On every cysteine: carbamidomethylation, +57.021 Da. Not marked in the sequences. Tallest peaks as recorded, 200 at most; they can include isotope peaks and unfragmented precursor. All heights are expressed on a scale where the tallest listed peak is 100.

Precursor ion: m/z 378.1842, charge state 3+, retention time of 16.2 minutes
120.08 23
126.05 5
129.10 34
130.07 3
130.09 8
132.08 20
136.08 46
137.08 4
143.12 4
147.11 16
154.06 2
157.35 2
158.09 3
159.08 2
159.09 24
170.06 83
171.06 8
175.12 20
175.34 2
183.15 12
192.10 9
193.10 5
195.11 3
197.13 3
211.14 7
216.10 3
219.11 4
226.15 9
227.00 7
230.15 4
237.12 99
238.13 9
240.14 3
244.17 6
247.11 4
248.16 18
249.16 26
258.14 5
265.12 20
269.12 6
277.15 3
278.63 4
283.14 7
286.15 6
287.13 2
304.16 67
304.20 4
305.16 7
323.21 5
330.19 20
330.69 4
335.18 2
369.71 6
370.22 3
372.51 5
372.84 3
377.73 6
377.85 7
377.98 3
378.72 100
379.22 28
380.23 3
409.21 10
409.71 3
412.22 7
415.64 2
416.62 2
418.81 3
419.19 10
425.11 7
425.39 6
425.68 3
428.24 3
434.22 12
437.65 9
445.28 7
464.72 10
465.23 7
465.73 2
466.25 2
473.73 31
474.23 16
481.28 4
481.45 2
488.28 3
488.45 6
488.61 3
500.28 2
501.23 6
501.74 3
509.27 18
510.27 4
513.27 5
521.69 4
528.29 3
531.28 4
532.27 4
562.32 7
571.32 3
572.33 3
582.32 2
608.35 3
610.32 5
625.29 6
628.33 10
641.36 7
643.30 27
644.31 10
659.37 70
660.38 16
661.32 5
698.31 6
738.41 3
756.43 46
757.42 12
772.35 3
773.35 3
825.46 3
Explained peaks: 304.16: y2, 473.73: y7²⁺, 643.30: y5-H2O, 159.09: immonium W, 175.12: y1, 474.23: y7²⁺ M+1, 644.31: y5-H2O M+1, 464.72: y7-H2O²⁺, 409.21: y6²⁺, 419.19: y3, 465.23: y7-H2O²⁺ M+1, 305.16: y2 M+1, 286.15: y2-H2O, 661.32: y5, 372.51: precursor-NH3³⁺, 532.27: y4, 409.71: y6²⁺ M+1, 372.84: precursor-NH3³⁺ M+1, 158.09: y1-NH3, 465.73: y7-H2O²⁺ M+2, 287.13: y2-NH3
Call: WEREIDER
Estimated probability: 0.99
Modifications: none | Monoisotopic mass: 1131.5309 Da | Error: -0.1 ppm | Matched intensity: 20% | Bond coverage: 7 of 7 | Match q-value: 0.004 | From protein: Splicing factor 3B subunit 1 (SF3B1, O75533) | Protein positions: 388-395 | Taxon: Homo sapiens | Observed mass: 1131.531 Da | Order not shown by the fragments: none

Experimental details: Origin (species): Homo sapiens. The peptides result from digestion with trypsin. The mass spectrometer used was Orbitrap Exploris 480, with HCD as the fragmentation method.